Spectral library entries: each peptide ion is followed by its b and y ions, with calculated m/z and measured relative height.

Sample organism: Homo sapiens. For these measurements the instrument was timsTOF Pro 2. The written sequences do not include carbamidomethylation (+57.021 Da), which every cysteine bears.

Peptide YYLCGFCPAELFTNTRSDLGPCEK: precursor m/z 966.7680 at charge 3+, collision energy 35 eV
327.134;33 <b2>
440.218;44 <b3>
533.239;11 <y4>
600.249;37 <b4>
657.270;25 <b5>
703.344;33 <y6>
804.339;25 <b6>
819.401;6 <y14++>
964.369;34 <b7>
967.967;100 <y17++>
1047.983;76 <y18++>
1121.517;34 <y19++>
1150.028;27 <y20++>
1155.022;43 <b19++>
1230.043;33 <y21++>
1232.059;32 <b21++>
1286.585;44 <y22++>

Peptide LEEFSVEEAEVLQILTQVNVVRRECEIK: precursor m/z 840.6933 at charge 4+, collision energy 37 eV
243.134;99 <b2>
372.177;64 <b3>
389.239;67 <y3>
705.345;64 <b6>
815.938;71 <y13++>
834.414;30 <y6>
872.480;79 <y14++>
929.022;58 <y15++>
963.431;34 <b8>
993.052;70 <y16++>
1034.468;48 <b9>
1049.594;74 <y17++>
1099.128;58 <y18++>
1163.510;41 <b10>
1163.649;66 <y19++>
1188.652;53 <y9>
1199.168;49 <y20++>
1262.579;56 <b11>
1263.676;69 <b22++>
1263.689;57 <y21++>
1328.210;100 <y22++>
1375.663;48 <b12>
1421.261;39 <y24++>

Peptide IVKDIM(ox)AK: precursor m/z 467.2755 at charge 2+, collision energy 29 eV
365.185;9 <y3>
478.269;34 <y4>
593.296;54 <y5>
716.401;37 <b6>
721.391;100 <y6>
820.460;7 <y7>

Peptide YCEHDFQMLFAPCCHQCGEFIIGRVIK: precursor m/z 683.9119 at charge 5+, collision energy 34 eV
324.101;32 <b2>
399.782;81 <y7++>
453.144;11 <b3>
473.316;100 <y8++>
490.682;64 <b7++>
556.202;59 <b8++>
572.388;42 <y5>
590.203;39 <b4>
646.363;97 <y11++>
685.472;49 <y6>
705.230;75 <b5>
778.922;46 <y13++>
798.556;84 <y7>
850.339;41 <b13++>
852.298;39 <b6>
858.937;42 <y14++>
945.624;47 <y8>
980.357;50 <b7>
987.479;86 <y16++>
1022.997;27 <y17++>
1074.667;50 <y9>
1096.532;40 <y18++>
1111.397;24 <b8>
1131.688;34 <y10>
1224.481;35 <b9>
1282.623;25 <y21++>
1442.587;16 <b11>

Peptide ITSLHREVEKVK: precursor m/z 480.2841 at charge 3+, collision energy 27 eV
374.276;21 <y3>
444.269;21 <y7++>
503.319;5 <y4>
512.799;23 <y8++>
533.288;8 <b9++>
552.314;16 <b5>
569.341;30 <y9++>
597.336;20 <b10++>
602.387;16 <y5>
612.857;100 <y10++>
646.870;16 <b11++>
663.380;98 <y11++>
887.531;10 <y7>
936.526;10 <b8>
1024.590;11 <y8>

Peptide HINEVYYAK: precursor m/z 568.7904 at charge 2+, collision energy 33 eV
381.213;59 <y3>
494.236;39 <b4>
544.277;48 <y4>
593.304;53 <b5>
643.345;53 <y5>
756.367;42 <b6>
772.388;41 <y6>
886.430;100 <y7>
919.431;41 <b7>
990.468;30 <b8>
999.515;31 <y8>

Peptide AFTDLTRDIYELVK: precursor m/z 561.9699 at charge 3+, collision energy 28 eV
359.265;25 <y3>
435.187;33 <b4>
460.727;47 <b8++>
488.308;20 <y4>
568.819;42 <y9++>
625.361;40 <y10++>
651.371;19 <y5>
682.875;53 <y11++>
733.398;100 <y12++>
806.933;42 <y13++>
920.447;25 <b8>

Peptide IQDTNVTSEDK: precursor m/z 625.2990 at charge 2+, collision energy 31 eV
242.150;76 <b2>
458.225;45 <b4>
478.214;58 <y4>
572.267;59 <b5>
579.262;64 <y5>
678.330;63 <y6>
792.373;66 <y7>
893.421;62 <y8>
1008.448;100 <y9>
1136.507;6 <y10>

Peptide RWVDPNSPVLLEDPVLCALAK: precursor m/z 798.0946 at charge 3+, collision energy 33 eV
331.234;43 <y3>
402.271;31 <y4>
428.209;61 <b7++>
436.257;40 <y8++>
442.256;29 <b3>
476.735;3 <b8++>
526.270;82 <b9++>
557.283;62 <b4>
558.292;30 <y10++>
562.302;43 <y5>
582.812;100 <b10++>
614.834;96 <y11++>
639.354;65 <b11++>
654.336;42 <b5>
671.376;35 <y12++>
675.386;12 <y6>
703.875;41 <b12++>
761.388;38 <b13++>
768.379;19 <b6>
769.437;42 <y14++>
774.454;24 <y7>
809.915;19 <b14++>
812.953;46 <y15++>
855.411;6 <b7>
871.507;77 <y8>
918.500;66 <y17++>
986.534;67 <y9>
1031.525;46 <b18++>
1051.532;25 <b9>
1088.067;42 <b19++>
1115.577;26 <y10>
1118.588;31 <y20++>
1164.616;30 <b10>
1228.661;51 <y11>
1277.700;9 <b11>
1341.745;9 <y12>
1406.743;7 <b12>
1440.813;23 <y13>

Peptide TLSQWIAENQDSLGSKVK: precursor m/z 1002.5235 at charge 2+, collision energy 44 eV
430.230;49 <b4>
616.309;100 <b5>
929.473;42 <b8>
961.531;93 <y9>
1204.617;11 <y11>
1275.654;38 <y12>

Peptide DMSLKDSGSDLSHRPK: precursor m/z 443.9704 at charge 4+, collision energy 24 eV
269.166;72 <y4++>
312.682;67 <y5++>
400.267;51 <y3>
426.738;77 <y7++>
537.326;57 <y4>
599.794;59 <y11++>
624.358;100 <y5>
663.842;78 <y12++>
737.442;51 <y6>
939.501;20 <y8>
996.522;38 <y9>
1083.554;33 <y10>

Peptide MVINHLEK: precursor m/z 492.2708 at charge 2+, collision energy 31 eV
231.116;28 <b2>
276.155;33 <y2>
389.239;42 <y3>
458.243;18 <b4>
526.298;19 <y4>
595.302;30 <b5>
640.341;56 <y5>
708.386;22 <b6>
753.425;100 <y6>
837.429;21 <b7>
852.494;61 <y7>